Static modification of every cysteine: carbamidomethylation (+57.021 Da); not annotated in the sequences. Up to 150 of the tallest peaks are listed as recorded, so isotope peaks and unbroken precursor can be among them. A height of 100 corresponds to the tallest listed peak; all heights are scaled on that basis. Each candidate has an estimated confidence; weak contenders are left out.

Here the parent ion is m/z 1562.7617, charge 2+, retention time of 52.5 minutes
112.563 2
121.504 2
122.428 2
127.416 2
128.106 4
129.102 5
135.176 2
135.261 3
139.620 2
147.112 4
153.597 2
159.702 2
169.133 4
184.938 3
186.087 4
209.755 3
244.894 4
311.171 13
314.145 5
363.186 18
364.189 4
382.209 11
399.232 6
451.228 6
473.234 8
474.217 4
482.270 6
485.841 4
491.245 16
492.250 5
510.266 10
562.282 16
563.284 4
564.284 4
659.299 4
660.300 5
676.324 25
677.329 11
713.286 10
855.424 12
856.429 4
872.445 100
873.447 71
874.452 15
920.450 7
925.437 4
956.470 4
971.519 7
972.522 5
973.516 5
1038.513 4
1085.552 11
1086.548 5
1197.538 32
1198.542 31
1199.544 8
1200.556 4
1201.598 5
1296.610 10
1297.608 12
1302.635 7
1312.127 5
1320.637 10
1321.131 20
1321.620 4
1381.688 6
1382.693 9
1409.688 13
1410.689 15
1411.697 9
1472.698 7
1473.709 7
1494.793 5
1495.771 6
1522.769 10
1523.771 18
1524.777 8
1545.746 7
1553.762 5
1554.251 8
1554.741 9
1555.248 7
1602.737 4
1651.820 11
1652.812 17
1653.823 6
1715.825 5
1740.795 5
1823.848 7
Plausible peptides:
1. [Carbamyl]-IITDYRDYDVLIEGNTDNVPVNAQSEK | 0.80
Explained peaks:
147.112,y1
363.186,y3
491.245,y4
562.282,y5
676.324,y6
872.445,y8
971.519,y9
1085.552,y10
1472.698,y14
920.450,b7
1297.608,b10
1410.689,b11
1523.771,b12
1652.812,b13
855.424,b14(2+)
473.234,y4-H2O
474.217,y4-NH3
659.299,y6-NH3
129.102,a1
1382.693,a11
1495.771,a12
1553.762,prec-H2O(2+)
186.087,int NA
311.171,int NVP
314.145,int NAQ
382.209,int PVNA
510.266,int PVNAQ
364.189,y3 M+1
492.250,y4 M+1
563.284,y5 M+1
677.329,y6 M+1
873.447,y8 M+1
874.452,y8 M+2
972.522,y9 M+1
1086.548,y10 M+1
1411.697,b11 M+1
1473.709,y14 M+1
1524.777,b12 M+1
1554.251,prec-H2O(2+) M+1
1554.741,prec-H2O(2+) M+2
1555.248,prec-H2O(2+) M+3
1653.823,b13 M+1

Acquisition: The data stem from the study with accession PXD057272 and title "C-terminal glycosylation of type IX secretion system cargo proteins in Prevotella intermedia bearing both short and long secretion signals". Species of origin: Prevotella intermedia ATCC 25611 = DSM 20706. Recorded for this sample: strain: ATCC 25611; medium: brain-heart infusion and tryptic soy broth with hemin, vitamin K and cysteine; time: 24 h growth. The proteins had been digested by trypsin. Instrument: Orbitrap Fusion Lumos.